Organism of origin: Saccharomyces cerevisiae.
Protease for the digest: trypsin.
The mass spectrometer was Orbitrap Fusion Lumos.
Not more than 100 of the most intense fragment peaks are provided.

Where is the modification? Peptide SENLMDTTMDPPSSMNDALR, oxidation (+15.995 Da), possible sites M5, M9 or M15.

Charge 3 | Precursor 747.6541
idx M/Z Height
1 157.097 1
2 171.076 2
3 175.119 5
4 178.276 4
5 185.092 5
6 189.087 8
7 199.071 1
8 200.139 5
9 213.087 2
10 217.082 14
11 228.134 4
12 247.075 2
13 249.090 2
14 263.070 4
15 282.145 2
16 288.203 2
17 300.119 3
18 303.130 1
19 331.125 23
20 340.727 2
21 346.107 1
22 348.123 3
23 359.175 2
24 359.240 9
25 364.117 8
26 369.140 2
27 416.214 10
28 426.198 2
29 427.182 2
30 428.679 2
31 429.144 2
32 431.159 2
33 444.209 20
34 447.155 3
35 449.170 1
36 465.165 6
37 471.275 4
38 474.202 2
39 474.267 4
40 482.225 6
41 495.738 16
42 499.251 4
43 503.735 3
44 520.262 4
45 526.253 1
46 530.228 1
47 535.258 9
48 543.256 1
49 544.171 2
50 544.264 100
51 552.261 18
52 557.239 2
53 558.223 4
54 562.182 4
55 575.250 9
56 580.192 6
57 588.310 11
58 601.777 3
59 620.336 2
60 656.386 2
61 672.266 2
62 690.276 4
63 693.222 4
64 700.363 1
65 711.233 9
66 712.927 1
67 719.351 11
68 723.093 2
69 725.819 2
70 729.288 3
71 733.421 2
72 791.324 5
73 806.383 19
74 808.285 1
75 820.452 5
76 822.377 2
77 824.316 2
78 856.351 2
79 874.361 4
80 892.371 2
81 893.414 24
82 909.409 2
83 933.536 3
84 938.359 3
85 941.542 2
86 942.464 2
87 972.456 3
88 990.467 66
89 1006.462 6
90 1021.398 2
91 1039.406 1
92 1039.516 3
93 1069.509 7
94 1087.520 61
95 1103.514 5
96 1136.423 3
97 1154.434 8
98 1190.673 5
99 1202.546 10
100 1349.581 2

The modification sits at M9, so the peptide is SENLMDTTM[+15.9949]DPPSSMNDALR. Ion(s) b5 at 575.250, b6 at 690.276 and b7 at 791.324: match for M9, no match for M5. Compatible with y10++ at 544.264, y9 at 990.467 and y10 at 1087.520: M9. Not compatible: M15.

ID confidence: very high, 99%
Assignments:
y1	175.119
y2	288.203
y3	359.240
y4	474.267
y5	588.310
y6	719.351
y7	806.383
y8	893.414
y9	990.467
y9++	495.738
y10	1087.520
y10++	544.264
y11	1202.546
y11++	601.777
y12	1349.581
y13++	725.819
b2	217.082
b3	331.125
b4	444.209
b5	575.250
b6	690.276
b7	791.324
b8	892.371
b9	1039.406
b10	1154.434
y9-H2O	972.456
y10-H2O	1069.509
y10-H2O++	535.258
b2-H2O	199.071
b4-H2O	426.198
b4-NH3	427.182
b5-H2O	557.239
b5-NH3	558.223
b6-H2O	672.266
b8-H2O	874.361
b9-H2O	1021.398
b10-H2O	1136.423
a2	189.087
a3	303.130
a4	416.214
internal PS-CO	157.097
internal PS	185.092
internal NL-CO	200.139
internal DP	213.087
internal NL	228.134
internal MD	247.075
internal TM[+15.9949]	249.090
internal M[+15.9949]D	263.070
internal PPS	282.145
internal TM[+15.9949]D-H2O	346.107
internal MDT	348.123
internal NLM	359.175
internal TM[+15.9949]D	364.117
internal MDTT	449.170
internal DTTM[+15.9949]	465.165
internal NLMD	474.202